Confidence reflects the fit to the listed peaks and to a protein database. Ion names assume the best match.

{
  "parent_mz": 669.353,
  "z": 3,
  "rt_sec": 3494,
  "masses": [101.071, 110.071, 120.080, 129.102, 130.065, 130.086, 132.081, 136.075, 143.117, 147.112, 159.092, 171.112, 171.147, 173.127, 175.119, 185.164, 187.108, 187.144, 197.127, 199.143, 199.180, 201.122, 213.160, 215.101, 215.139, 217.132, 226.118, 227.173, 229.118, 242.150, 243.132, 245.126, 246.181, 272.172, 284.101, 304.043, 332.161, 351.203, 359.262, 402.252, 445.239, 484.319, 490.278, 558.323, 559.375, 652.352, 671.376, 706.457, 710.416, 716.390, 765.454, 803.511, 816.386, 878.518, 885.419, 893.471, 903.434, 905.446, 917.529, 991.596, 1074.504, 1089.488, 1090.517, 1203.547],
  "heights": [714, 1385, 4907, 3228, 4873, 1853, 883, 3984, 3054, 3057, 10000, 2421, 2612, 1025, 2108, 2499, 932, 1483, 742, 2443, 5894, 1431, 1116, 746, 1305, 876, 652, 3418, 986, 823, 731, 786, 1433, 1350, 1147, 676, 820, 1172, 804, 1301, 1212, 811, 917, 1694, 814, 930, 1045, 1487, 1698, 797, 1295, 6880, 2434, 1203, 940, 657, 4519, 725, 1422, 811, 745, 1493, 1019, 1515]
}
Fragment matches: 147.112 is y1 +K | 246.181 is y2 +V | 359.262 is y3 +I | 559.375 is y5 +SL | 706.457 is y6 +F | 803.511 is y7 +P | 402.252 is y7^2 | 917.529 is y8 +N | 171.112 is b2 +VA | 490.278 is b4 +YR | 816.386 is b7 +PND | 903.434 is b8 +S | 1089.488 is b9 +W | 1203.547 is b10 +N | 129.102 is y1-H2O | 130.086 is y1-NH3 | 885.419 is b8-H2O | 143.117 is a2 | 173.127 is SL-CO internal | 185.164 is IV-CO internal | 199.180 is LI-CO internal | 201.122 is SL internal | 213.160 is IV internal | 217.132 is PF-CO internal | 227.173 is LI internal | 245.126 is PF internal | 332.161 is PFS internal | 445.239 is PFSL internal | 558.323 is PFSLI internal | 120.080 is imm(F) | 136.075 is imm(Y) | 159.092 is imm(W)
Peptide: VAYRPNDSWNPFSLIVK (prob. 99%)
Molecular formula: C94H140N24O25; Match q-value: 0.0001; Precursor neutral mass: 2005.037 Da; Order taken from the database: V1-A2, Y3-R4, P5-D7, S13-L14

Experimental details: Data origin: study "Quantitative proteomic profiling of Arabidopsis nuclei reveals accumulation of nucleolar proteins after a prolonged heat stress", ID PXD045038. Sample source (organism): Arabidopsis thaliana. Experimental condition: strain: Col-0; material: seedling nuclei; time: 15-day-old seedlings; medium: MS medium with 1% sucrose; extract: nuclear protein extract. Digestion protease: trypsin. Spectra from Q Exactive Plus.